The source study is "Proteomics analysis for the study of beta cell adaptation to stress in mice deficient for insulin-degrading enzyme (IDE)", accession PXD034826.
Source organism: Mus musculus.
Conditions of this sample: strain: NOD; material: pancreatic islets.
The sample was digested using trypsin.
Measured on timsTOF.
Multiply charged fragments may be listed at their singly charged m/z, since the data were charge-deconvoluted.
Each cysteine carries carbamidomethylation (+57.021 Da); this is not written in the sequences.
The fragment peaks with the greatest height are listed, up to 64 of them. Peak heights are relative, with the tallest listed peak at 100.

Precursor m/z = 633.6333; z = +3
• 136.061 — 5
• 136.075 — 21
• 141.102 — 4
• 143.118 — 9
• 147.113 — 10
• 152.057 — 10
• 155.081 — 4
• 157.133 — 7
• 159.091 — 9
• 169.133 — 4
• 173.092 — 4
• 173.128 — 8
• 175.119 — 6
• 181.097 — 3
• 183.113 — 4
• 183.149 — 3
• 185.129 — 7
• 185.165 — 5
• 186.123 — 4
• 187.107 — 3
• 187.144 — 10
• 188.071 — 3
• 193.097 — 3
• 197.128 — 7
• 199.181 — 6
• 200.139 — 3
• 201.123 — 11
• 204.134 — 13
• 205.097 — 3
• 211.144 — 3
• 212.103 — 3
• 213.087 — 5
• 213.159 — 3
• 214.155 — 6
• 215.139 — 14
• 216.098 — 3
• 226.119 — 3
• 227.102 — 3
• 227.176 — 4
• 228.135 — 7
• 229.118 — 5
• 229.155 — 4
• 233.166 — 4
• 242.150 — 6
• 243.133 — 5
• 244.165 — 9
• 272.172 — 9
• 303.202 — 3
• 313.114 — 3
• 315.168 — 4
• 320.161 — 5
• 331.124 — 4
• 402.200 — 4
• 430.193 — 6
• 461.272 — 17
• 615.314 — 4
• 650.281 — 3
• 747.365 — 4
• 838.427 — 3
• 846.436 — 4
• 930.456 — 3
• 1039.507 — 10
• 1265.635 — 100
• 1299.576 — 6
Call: unknown